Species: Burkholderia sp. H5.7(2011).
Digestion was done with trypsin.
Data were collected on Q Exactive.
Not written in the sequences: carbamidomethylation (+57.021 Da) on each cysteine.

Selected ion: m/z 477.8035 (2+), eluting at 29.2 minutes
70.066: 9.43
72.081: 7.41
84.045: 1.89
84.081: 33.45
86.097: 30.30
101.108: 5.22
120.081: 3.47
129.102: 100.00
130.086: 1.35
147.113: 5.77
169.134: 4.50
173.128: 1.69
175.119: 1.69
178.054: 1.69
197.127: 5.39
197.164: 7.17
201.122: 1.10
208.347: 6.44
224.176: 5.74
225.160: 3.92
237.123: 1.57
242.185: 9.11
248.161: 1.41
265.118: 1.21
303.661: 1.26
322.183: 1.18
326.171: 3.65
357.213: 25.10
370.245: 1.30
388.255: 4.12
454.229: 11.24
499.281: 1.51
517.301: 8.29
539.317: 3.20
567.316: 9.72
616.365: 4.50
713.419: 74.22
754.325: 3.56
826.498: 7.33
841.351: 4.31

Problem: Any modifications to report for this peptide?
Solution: No modifications to list.

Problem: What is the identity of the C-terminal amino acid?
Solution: Lysine, written K.

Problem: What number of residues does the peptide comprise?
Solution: Residues: 8.

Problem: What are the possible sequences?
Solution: KLPVEQLK
P(correct): 0.99

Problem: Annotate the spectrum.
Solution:
Imm-P	70.066
Imm-V	72.081
Imm-E-H2O	84.045
Imm-K-NH3	84.081
Imm-L/I	86.097
a1	101.108
y1-H2O	129.102
y1-NH3	130.086
y1	147.113
int(PV-CO)	169.134
int(PV)	197.127
b2-H2O	224.176
b2-NH3	225.160
b2	242.185
int(PVE)	326.171
y6^2	357.213
y3-H2O	370.245
y3	388.255
int(PVEQ)	454.229
y4	517.301
int(PVEQL)	567.316
y5	616.365
y6	713.419
y7	826.498

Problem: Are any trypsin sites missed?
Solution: 1 skipped, after K1.

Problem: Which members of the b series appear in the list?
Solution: b2.

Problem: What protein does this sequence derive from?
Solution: Pyruvate dehydrogenase E1 component (aceE_3, A0AAE8NJW9, Burkholderia cepacia), residues 418 to 425; the same sequence is also encoded elsewhere (other genes: 3).

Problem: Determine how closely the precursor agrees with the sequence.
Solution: The calculated value is m/z 477.8028, and the resulting error is +1.5 ppm.